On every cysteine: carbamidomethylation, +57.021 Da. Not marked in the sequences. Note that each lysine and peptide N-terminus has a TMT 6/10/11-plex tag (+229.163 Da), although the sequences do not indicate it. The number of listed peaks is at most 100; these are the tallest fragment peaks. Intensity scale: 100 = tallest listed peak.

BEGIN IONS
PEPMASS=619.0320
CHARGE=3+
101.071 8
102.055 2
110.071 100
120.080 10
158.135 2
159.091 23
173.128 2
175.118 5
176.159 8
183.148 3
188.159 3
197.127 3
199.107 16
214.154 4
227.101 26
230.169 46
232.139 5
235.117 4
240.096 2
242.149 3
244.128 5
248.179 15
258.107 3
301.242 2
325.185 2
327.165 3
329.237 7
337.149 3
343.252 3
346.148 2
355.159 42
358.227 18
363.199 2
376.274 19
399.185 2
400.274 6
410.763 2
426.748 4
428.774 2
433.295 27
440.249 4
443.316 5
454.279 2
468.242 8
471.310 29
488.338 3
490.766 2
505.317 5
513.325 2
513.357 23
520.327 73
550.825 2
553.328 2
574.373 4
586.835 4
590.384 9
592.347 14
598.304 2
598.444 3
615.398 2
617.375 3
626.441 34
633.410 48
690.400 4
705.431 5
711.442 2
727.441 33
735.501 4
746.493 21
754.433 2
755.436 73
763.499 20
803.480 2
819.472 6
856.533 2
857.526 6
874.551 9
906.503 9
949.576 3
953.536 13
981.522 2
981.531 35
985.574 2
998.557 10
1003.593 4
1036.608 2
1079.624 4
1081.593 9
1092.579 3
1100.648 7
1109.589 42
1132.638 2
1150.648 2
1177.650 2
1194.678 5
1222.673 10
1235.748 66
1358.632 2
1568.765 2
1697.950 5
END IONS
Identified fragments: y1 at 376.274; y2 at 505.317; y3 at 592.347; y4 at 705.431; y5 at 819.472; y6 at 906.503; y7 at 1092.579; b1 at 329.237; b2 at 400.274; b3 at 513.357; b4 at 626.441; b5 at 763.499; b6 at 949.576; b7 at 1036.608; b8 at 1150.648; b8-H2O at 1132.638; a1 at 301.242; a4 at 598.444; a5 at 735.501; immonium E at 102.055; immonium H at 110.071; immonium W at 159.091; tag ion at 230.169
Suggested sequence: VALIHWSNLSEK 99%
Precursor error: -1.5 ppm; Share of listed intensity explained: 29%; Bond coverage: 11 of 11; Order taken from the database: none

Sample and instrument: Origin (species): Nematostella vectensis. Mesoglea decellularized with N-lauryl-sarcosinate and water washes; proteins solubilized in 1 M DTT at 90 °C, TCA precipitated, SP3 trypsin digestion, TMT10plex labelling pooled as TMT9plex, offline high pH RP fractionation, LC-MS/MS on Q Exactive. Conditions of this sample: material: decellularized mesoglea (extracellular matrix). Protease used: trypsin. Spectra from Q Exactive.